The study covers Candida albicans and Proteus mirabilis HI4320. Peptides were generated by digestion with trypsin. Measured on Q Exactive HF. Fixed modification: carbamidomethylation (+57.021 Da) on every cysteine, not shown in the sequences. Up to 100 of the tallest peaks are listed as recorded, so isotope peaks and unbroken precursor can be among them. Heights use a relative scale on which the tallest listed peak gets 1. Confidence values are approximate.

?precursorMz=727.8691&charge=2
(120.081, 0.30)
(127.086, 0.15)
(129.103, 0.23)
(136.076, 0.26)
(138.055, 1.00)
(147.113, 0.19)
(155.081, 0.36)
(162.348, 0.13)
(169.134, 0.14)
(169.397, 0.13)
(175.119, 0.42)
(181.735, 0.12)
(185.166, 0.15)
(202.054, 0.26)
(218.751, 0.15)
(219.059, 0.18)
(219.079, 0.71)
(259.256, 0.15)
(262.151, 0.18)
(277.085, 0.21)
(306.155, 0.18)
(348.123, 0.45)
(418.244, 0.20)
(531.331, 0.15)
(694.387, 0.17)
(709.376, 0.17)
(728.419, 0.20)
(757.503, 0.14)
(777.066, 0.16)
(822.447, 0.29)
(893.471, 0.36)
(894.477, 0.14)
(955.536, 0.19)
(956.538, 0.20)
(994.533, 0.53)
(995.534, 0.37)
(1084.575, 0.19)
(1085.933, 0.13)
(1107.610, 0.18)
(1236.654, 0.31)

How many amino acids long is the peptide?
Residue count: 13.

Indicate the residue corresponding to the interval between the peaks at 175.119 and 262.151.
Between the peaks lies a gap of 87.032, matching serine (S), for which the residue mass is 87.032.

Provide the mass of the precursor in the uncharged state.
Subtract 1.00728 from the m/z and multiply the result by 2: 1453.724 Da.

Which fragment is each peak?
136.076 (imm. Y), 155.081 (b2-CH4SO+), 175.119 (y1+), 219.079 (b2+), 262.151 (y2+), 277.085 (internal M[Oxidation]E), 348.123 (b3+), 418.244 (y4+), 531.331 (y5+), 694.387 (y6+), 822.447 (y7+), 893.471 (y8+), 894.477 (y8+ isotope), 994.533 (y9+), 995.534 (y9+ isotope), 1107.610 (y10+), 1236.654 (y11+)

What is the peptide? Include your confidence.
AM[Oxidation]EITAQYLGVSR (99%)

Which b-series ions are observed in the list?
b2 and b3.

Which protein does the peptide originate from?
DNA-binding protein (PMI0154, B4EU92, Proteus mirabilis), residues 189 to 201.